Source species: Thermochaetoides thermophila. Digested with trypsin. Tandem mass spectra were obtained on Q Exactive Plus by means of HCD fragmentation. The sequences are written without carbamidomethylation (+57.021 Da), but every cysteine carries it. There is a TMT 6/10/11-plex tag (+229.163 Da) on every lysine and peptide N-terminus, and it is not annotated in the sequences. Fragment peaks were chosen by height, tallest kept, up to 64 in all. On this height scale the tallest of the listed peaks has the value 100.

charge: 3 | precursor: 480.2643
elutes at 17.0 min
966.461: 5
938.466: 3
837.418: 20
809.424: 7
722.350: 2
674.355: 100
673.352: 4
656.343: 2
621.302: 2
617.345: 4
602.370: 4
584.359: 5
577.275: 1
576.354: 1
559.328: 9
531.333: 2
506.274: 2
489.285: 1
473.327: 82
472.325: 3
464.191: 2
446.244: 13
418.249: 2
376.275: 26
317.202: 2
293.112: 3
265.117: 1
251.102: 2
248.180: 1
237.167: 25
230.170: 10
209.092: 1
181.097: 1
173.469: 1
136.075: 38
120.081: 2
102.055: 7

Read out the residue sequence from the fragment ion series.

The precursor at m/z 480.2643, charge 3+, has a neutral mass of 1437.771 Da.

y ladder, starting at 19.018 for water plus a proton, read from the C-terminus:
y1 376.275: +357.257 = K(+229.16)
y2 473.327: +97.052 = P
y3 602.370: +129.043 = E
Last y ion to whole peptide (MH+): 836.41 = residues left unassigned

Series: b; read from: N-terminus; start: a proton (1.007):
b1 317.202: +316.195 = S with the terminal +229.16
b2 446.244: +129.042 = E
b3 559.328: +113.084 = L/I
b4 674.355: +115.027 = D
b5 837.418: +163.063 = Y
b6 966.461: +129.043 = E
Delta mass, final b ion to full peptide (MH+ minus water): 454.31 = possibly K(+229.16) + P

The peptide SELDYEPK is the match, with a theoretical mass of 1437.776 Da. The ladders do not distinguish L from I.

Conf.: firm
Peaks accounted for: imm E = 102.055; imm Y = 136.075; whole tag = 230.170; y2 2+ = 237.167; int YE-CO = 265.117; int YE = 293.112; b1 = 317.202; y1 = 376.275; a2 = 418.249; b2 = 446.244; y2 = 473.327; a3 = 531.333; b3 = 559.328; y3-H2O = 584.359; y3 = 602.370; b4-H2O = 656.343; b4 = 674.355; a5 = 809.424; b5 = 837.418; a6 = 938.466; b6 = 966.461